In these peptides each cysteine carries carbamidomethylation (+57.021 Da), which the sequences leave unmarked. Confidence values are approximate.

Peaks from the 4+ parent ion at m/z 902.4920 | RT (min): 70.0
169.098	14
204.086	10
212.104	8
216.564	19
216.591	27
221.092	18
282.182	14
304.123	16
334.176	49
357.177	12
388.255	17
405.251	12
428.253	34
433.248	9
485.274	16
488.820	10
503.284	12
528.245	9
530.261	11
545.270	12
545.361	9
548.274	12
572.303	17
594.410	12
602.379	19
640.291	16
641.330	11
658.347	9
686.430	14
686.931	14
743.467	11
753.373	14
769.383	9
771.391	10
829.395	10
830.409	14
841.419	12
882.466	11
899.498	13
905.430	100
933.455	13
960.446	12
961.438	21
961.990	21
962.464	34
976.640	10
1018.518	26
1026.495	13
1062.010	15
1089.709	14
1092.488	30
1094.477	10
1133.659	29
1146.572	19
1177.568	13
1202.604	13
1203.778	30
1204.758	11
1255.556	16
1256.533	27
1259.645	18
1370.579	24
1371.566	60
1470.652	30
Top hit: RKPVLPALTINPAIAEGPSPTSEGASEAHLVDLQK (prob. 90%)
Precursor error: -0.8 ppm
Share of listed intensity explained: 26%
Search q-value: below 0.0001
Protein: Dual specificity mitogen-activated protein kinase kinase 2 (MAP2K2, Q17QH2)
Taxon: Bos taurus
Order taken from the database: R1-L5, P6-T9, P12-A13, P18-S19, P20-V31, L33-K35
Peak assignments: internal-LPA = 282.182, internal-DLQ = 357.177, y3 = 388.255, y4-18 = 485.274, b9^2 = 488.820, y4 = 503.284, b10^2 = 545.361, b5 = 594.410, b11^2 = 602.379, b13^2 = 686.430, b13^2+i = 686.931, y16^2 = 841.419, y18^2 = 933.455, y19^2 = 961.990, b9 = 976.640, y20^2 = 1026.495, y21^2 = 1062.010, b10 = 1089.709, y24^2 = 1202.604, b11 = 1203.778, y25^2 = 1259.645
Apparently also in the isolation window: LGPNYLQIPVNCPYR [z=2] - b5 = 545.270, b8 = 899.498, y7 = 905.430, y8 = 1018.518, y9 = 1146.572

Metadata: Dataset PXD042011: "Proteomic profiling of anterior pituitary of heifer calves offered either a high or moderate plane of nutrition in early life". Sample: Bos taurus. Conditions of this sample: material: anterior pituitary; treatment: high plane of nutrition; time: 21 weeks of age. The digest was prepared with trypsin. Instrument: Q Exactive HF; fragmentation: HCD.